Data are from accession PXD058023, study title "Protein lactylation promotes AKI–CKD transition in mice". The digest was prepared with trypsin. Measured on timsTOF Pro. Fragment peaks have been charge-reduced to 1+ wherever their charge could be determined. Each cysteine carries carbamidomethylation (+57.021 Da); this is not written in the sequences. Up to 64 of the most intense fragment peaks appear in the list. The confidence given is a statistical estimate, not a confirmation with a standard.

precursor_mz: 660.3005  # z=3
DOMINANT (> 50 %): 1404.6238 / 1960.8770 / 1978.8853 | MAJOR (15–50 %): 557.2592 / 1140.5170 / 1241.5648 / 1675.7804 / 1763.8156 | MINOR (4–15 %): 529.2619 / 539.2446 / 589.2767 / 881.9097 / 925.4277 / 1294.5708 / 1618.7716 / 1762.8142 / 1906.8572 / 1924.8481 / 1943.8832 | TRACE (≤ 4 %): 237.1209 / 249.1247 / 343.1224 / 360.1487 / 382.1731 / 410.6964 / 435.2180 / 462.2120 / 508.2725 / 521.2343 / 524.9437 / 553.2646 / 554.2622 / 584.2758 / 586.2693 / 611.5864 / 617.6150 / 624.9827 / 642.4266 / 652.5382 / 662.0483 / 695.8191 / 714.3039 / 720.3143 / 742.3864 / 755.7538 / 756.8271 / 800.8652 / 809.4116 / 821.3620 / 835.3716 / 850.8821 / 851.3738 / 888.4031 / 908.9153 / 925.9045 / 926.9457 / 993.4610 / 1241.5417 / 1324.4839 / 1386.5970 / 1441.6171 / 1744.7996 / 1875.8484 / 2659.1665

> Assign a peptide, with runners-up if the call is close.
ESSGK(hib)YTFAAHMDGTYK, probable

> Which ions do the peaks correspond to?
249.1247	int. TF
343.1224	b4-H2O
557.2592	b5-H2O
821.3620	b7-H2O
835.3716	b15²⁺
851.3738	y7
881.9097	y15²⁺
925.4277	y16²⁺
1140.5170	y10
1241.5648	y11
1404.6238	y12
1618.7716	y13
1675.7804	y14
1744.7996	y15-H2O
1762.8142	y15
1978.8853	p